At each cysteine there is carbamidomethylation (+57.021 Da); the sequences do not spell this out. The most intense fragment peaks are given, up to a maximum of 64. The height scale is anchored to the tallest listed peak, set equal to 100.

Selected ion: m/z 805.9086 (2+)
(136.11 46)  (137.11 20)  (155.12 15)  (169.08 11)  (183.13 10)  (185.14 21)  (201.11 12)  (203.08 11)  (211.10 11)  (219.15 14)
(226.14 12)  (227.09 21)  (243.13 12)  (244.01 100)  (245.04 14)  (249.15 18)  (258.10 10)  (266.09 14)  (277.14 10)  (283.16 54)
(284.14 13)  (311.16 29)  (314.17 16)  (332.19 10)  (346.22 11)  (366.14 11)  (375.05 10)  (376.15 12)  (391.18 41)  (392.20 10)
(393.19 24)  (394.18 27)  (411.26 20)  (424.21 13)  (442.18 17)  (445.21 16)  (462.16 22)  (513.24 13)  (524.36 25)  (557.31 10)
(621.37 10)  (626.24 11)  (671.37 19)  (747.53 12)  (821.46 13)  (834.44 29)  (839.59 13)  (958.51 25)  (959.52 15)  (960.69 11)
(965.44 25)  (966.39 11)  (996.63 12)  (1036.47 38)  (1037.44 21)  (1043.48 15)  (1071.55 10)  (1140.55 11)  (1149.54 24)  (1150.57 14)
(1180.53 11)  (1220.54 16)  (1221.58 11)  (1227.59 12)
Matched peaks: 155.12 = y1, 283.16 = y2, 411.26 = y3, 524.36 = y4, 671.37 = y5, 834.44 = y6, 965.44 = y7, 1036.47 = y8, 1149.54 = y9, 1220.54 = y10, 244.01 = b2, 391.18 = b3, 462.16 = b4, 266.09 = y2-NH3, 393.19 = y3-H2O, 394.18 = y3-NH3, 226.14 = b2-H2O, 227.09 = b2-NH3, 445.21 = b4-NH3, 557.31 = b5-H2O, 136.11 = imm. Y, 392.20 = b3 13C, 966.39 = y7 13C, 1037.44 = y8 13C, 1150.57 = y9 13C, 1221.58 = y10 13C
Likeliest peptide: DQFALAMYFIQQK(+8)
Confidence in the match: 99%
Competing matches: n/a
Mods: a heavy SILAC label on K13 | Monoisotopic mass: 1609.8054 Da | Mass error: -1.7 ppm | Protein's organism: Homo sapiens | Precursor neutral mass: 1609.803 Da

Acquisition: The sample material stems from Homo sapiens. The data come from Orbitrap Fusion. Fragment m/z values are accurate only to about 0.5.